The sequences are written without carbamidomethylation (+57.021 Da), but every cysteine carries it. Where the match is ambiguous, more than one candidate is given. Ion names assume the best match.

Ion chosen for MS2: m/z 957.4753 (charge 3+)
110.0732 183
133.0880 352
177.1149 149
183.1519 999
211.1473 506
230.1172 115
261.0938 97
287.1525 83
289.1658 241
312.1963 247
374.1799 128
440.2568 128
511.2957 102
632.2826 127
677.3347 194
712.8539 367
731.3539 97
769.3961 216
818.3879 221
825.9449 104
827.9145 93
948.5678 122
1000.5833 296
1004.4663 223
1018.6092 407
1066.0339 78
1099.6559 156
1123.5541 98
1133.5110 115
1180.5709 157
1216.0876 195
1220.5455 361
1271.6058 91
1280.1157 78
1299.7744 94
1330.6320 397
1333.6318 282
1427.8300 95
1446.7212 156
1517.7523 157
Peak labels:
289.1658  y(2)
632.2826  y(5)
731.3539  y(6)
818.3879  y(7)
1004.4663  y(8)
1133.5110  y(9)
1220.5455  y(10)
1333.6318  y(11)
1446.7212  y(12)
1517.7523  y(13)
827.9145  y(14)++
1180.5709  y(21)++
1216.0876  y(22)++
1280.1157  y(23)++
1330.6320  y(24)++
211.1473  b(2)
312.1963  b(3)
440.2568  b(4)
511.2957  b(5)
677.3347  b(13)++
712.8539  b(14)++
769.3961  b(15)++
825.9449  b(16)++
1271.6058  y(23)-NH3++
183.1519  a(2)
230.1172  internal TQ
110.0732  imm. H
Potential peptides: {"PITQADDAVAAYHAILSEWSVNNDNR": "99%"}
Modifications: none; Share of listed intensity explained: 74%; Backbone bonds with an ion: 15 of 25; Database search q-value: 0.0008; Source protein: Orotidine 5'-phosphate decarboxylase (pyrF, A0A2X0SGG8); Residues: 213-238; Taxon: Brochothrix thermosphacta; Observed mass: 2869.404 Da

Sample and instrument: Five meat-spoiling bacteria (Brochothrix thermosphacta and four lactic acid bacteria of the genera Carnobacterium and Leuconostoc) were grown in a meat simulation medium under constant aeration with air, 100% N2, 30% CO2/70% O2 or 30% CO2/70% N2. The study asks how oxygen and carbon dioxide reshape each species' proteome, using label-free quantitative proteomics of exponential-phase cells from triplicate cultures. The sample: material: bacterial cells; medium: meat simulation medium; time: exponential growth phase. Protease for the digest: trypsin. Instrument used: Q Exactive HF-X. Fragmentation used: HCD.